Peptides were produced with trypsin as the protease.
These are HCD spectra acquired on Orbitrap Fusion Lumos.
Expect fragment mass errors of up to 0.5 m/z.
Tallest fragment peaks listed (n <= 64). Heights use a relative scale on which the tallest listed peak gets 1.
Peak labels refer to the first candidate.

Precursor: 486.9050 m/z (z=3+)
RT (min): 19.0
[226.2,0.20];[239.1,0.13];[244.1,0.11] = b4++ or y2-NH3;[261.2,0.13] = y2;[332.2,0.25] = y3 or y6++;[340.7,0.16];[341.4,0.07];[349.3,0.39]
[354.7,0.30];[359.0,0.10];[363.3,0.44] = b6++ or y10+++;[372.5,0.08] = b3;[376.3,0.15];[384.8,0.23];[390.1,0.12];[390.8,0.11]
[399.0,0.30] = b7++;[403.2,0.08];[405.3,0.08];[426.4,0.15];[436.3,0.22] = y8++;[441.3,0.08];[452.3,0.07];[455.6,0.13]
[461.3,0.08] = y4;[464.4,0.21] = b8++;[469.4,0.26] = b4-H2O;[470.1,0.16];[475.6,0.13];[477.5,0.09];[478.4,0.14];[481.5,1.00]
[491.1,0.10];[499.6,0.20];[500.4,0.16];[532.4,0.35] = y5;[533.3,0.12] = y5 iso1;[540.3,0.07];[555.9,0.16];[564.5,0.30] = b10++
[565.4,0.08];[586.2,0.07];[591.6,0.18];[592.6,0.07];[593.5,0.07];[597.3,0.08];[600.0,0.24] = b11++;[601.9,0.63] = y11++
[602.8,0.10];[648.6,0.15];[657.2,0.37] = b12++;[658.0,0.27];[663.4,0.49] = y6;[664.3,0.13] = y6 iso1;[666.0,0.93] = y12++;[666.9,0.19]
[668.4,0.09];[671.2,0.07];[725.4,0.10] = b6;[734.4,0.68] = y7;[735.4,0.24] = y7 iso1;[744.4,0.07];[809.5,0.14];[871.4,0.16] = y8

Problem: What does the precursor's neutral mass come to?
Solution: That works out to 1457.693 Da: (m/z − 1.00728) × 3.

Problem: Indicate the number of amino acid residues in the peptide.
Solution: 13 residues in total.

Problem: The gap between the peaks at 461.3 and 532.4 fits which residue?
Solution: They sit 71.1 apart, and that matches alanine (A) (residue mass 71.0).

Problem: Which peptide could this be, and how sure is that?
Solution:
* KKDDTHAMAEANK, probability 99%

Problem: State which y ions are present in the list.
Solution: y2, y4, y5, y6, y7, y8, y11 and y12.

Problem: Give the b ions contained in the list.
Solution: b3, b6, b7, b8, b10, b11 and b12.

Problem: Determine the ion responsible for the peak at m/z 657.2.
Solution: The signal at m/z 657.2 is annotated b12++: the first 12 residues (KKDDTHAMAEAN), charge 2+.